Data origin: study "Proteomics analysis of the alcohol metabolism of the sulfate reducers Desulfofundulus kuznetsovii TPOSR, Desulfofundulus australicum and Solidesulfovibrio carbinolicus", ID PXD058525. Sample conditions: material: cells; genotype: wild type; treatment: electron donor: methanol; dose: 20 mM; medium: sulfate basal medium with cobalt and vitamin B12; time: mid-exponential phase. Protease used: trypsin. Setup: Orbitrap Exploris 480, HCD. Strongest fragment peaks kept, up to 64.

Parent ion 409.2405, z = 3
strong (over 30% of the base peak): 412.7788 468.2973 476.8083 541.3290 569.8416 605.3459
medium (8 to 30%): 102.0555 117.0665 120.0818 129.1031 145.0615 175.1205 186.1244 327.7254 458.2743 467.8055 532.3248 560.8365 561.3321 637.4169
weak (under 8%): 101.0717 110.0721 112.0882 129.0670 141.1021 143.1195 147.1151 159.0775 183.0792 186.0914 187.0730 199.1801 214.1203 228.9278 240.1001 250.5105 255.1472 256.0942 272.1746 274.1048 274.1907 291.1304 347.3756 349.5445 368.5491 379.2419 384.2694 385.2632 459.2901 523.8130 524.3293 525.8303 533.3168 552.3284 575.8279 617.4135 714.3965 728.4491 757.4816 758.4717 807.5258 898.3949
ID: SGEQGILRLPR 0.99
Monoisotopic mass: 1224.6939 Da
Precursor mass error: +4.7 ppm
Matched intensity: 74%
Precursor neutral mass: 1224.700 Da
Peak identities: y1 +R (175.1205); y2 +P (272.1746); y5^2 +LRL (327.7254); y6^2 +I (384.2694); y7^2 +G (412.7788); y8^2 +Q (476.8083); y9^2 +E (541.3290); y10^2 +G (569.8416); b2 +SG (145.0615); b3 +E (274.1048); y2-NH3 (255.1472); y4-NH3 (524.3293); y5-NH3 (637.4169); y7-NH3 (807.5258); y8-NH3^2 (468.2973); y9-H2O^2 (532.3248); y10-H2O^2 (560.8365); y10-NH3^2 (561.3321); b3-H2O (256.0942); a2 (117.0665); GE-CO internal (159.0775); GE internal (187.0730); Imm-Q (101.0717); Imm-E (102.0555); Imm-R-NH3 (112.0882)